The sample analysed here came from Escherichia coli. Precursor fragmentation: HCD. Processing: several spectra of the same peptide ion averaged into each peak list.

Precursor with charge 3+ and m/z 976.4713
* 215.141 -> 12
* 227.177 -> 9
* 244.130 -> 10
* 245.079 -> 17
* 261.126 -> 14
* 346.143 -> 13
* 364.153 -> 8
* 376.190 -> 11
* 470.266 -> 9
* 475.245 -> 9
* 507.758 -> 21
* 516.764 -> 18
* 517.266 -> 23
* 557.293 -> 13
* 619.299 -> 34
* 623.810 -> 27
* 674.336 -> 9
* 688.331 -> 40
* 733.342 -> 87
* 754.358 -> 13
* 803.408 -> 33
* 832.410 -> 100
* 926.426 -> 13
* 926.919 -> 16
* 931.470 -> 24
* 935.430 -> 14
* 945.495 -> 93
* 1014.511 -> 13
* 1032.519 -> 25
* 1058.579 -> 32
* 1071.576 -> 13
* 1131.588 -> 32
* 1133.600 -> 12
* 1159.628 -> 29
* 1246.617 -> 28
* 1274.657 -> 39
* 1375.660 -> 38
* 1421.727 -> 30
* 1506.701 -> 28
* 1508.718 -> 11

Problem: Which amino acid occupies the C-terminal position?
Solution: R, that is, arginine.

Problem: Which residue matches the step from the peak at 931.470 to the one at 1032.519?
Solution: Measured gap 101.049 versus residue mass 101.048: a match to threonine (T).

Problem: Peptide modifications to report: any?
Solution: No modification to report.

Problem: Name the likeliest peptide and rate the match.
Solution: RPFSSLDQTVDEMFDTLLVNGSYHR [0.99]

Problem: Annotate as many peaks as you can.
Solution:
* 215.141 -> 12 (TL internal)
* 227.177 -> 9 (LL internal)
* 244.130 -> 10 (unassigned)
* 245.079 -> 17 (DE internal)
* 261.126 -> 14 (unassigned)
* 346.143 -> 13 (FDT-H2O internal)
* 364.153 -> 8 (FDT internal)
* 376.190 -> 11 (unassigned)
* 470.266 -> 9 (unassigned)
* 475.245 -> 9 (y3)
* 507.758 -> 21 (b9-H2O²⁺)
* 516.764 -> 18 (b9²⁺)
* 517.266 -> 23 (b9²⁺ 13C)
* 557.293 -> 13 (unassigned)
* 619.299 -> 34 (y5)
* 623.810 -> 27 (b11²⁺)
* 674.336 -> 9 (unassigned)
* 688.331 -> 40 (b12²⁺)
* 733.342 -> 87 (y6)
* 754.358 -> 13 (unassigned)
* 803.408 -> 33 (b7)
* 832.410 -> 100 (y7)
* 926.426 -> 13 (b16-H2O²⁺)
* 926.919 -> 16 (b16-NH3²⁺)
* 931.470 -> 24 (b8)
* 935.430 -> 14 (b16²⁺)
* 945.495 -> 93 (y8)
* 1014.511 -> 13 (b9-H2O)
* 1032.519 -> 25 (b9)
* 1058.579 -> 32 (y9)
* 1071.576 -> 13 (unassigned)
* 1131.588 -> 32 (b10)
* 1133.600 -> 12 (unassigned)
* 1159.628 -> 29 (y10)
* 1246.617 -> 28 (b11)
* 1274.657 -> 39 (y11)
* 1375.660 -> 38 (b12)
* 1421.727 -> 30 (y12)
* 1506.701 -> 28 (b13)
* 1508.718 -> 11 (unassigned)

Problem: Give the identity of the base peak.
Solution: The ion y7 accounts for m/z 832.410: the last 7 residues (VNGSYHR), charge 1+.